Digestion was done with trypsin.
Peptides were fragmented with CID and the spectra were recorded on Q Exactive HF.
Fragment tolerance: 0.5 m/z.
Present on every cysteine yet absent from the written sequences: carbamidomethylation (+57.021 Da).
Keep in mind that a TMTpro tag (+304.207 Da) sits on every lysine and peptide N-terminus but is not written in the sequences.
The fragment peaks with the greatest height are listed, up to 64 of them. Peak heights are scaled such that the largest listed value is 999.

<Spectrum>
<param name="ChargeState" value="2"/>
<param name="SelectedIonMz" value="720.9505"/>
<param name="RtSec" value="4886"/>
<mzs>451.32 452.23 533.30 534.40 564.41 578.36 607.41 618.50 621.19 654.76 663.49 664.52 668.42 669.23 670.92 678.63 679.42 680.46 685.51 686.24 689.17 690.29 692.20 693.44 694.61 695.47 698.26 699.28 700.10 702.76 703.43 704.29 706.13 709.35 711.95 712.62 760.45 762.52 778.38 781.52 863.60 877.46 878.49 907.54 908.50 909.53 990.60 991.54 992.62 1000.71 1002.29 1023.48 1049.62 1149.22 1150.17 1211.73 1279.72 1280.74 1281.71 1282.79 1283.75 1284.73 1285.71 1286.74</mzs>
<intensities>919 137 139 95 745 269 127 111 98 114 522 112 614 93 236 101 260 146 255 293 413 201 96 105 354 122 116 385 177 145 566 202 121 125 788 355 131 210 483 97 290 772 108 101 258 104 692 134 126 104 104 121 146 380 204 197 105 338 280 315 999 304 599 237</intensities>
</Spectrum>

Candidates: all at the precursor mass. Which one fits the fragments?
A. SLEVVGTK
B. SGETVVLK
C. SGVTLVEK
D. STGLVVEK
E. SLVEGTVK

Choice B, SGETVVLK. Count the b and y ions that match: 3 for A, 12 for B, 6 for C, 7 for D and 3 for E.

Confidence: secure
Assigned peaks: 451.32 = y1 | 452.23 = y1 iso1 | 564.41 = y2 | 578.36 = b3 | 663.49 = y3 | 664.52 = y3 iso1 | 679.42 = b4 | 680.46 = b4 iso1 | 711.95 = parent-H2O++ | 760.45 = b5-H2O | 762.52 = y4 | 778.38 = b5 | 863.60 = y5 | 877.46 = b6 | 878.49 = b6 iso1 | 990.60 = b7 | 991.54 = b7 iso1 | 992.62 = y6 | 1049.62 = y7